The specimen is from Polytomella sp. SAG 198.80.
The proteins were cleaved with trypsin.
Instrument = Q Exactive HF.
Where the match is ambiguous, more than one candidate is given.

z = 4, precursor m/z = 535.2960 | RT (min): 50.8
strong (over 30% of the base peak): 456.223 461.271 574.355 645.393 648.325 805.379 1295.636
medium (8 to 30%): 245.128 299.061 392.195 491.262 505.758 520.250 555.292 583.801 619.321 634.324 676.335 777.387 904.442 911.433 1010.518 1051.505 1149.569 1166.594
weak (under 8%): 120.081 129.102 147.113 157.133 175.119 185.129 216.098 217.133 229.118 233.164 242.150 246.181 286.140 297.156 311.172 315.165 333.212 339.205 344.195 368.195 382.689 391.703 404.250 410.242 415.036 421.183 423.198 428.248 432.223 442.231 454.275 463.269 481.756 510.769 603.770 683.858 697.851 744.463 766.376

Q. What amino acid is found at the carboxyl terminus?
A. K, that is, lysine.

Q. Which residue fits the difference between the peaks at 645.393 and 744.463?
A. The spacing comes out at 99.070. That corresponds to valine (V), residue mass 99.068.

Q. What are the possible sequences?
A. FPFVPGHEVVGEVVAIGASVK, almost certain, 99%

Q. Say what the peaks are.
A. 120.081 imm(F), 129.102 y1-H2O, 147.113 y1, 157.133 internal-AI-CO, 185.129 internal-AI, 216.098 internal-GAS, 217.133 a2, 229.118 internal-EV, 242.150 internal-AIG, 245.128 b2, 246.181 y2, 286.140 internal-VGE, 315.165 internal-GASV, 333.212 y3, 344.195 internal-PFV, 391.703 b7^2+, 392.195 b3, 404.250 y4, 421.183 internal-PGHE, 423.198 internal-GHEV, 456.223 b8^2+, 461.271 y5, 463.269 a4, 491.262 b4, 505.758 b9^2+, 520.250 internal-PGHEV, 555.292 b10^2+, 574.355 y6, 583.801 b11^2+, 619.321 internal-PGHEVV, 645.393 y7, 648.325 b12^2+, 697.851 b13^2+, 744.463 y8, 911.433 b8, 1010.518 b9, 1166.594 b11, 1295.636 b12

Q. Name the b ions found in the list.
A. b2, b3, b4, b7, b8, b9, b10, b11, b12 and b13.

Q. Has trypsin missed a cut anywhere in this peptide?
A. Zero.